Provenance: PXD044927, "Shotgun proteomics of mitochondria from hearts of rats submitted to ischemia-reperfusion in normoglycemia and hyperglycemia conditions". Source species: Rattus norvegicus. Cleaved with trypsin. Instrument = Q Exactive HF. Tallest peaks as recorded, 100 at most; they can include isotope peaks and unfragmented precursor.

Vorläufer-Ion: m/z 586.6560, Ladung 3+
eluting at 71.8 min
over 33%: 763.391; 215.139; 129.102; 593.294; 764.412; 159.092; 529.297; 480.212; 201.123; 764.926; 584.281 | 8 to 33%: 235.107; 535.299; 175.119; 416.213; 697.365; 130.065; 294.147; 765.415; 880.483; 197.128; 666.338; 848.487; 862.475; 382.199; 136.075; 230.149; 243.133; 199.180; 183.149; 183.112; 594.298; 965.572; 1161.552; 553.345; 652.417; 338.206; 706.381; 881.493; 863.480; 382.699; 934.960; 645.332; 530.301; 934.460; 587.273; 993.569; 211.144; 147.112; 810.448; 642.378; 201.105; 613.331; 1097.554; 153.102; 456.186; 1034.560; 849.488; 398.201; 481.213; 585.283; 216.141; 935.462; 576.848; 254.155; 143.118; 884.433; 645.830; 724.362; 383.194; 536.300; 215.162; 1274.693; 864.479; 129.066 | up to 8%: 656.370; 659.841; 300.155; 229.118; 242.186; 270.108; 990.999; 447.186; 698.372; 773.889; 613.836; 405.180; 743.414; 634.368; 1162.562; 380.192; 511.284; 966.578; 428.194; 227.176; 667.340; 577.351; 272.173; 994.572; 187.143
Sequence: EILLKGPDWILGEM[Oxidation]K
ID confidence: 0.99
Other possibilities: none close
Mods: oxidation on M14
Molecular formula: C81H132N18O23S
Precursor mass error: +1.6 ppm
Intensity explained: 41%
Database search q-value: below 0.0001
Taxon: Rattus norvegicus
Order not shown by the fragments: E1-I2, G6-W9, G12-E13
Annotated peaks:
y1 +K	147.112
y2 +M[Oxidation]	294.147
y4 +GE	480.212
y5 +L	593.294
y6 +I	706.381
y10	1161.552
y11 2+ +K	645.332
b2 +EI	243.133
y1-H2O	129.102
y2-CH4SO	230.149
y3-H2O	405.180
y4-CH4SO	416.213
y5-CH4SO	529.297
y6-CH4SO	642.378
y10-CH4SO	1097.554
y11-CH4SO 2+	613.331
b3-H2O	338.206
b8-H2O	848.487
b9-H2O	1034.560
a2	215.139
int GPD	270.108
int LGE	300.155
int KGPD	398.201
int GPDW	456.186
Imm-W	159.092
a2 isotope	216.141
y4 isotope	481.213
y5-CH4SO isotope	530.301
y5 isotope	594.298
y11-CH4SO 2+ isotope	613.836
y11 2+ isotope	645.830
b8-H2O isotope	849.488
y10 isotope	1162.562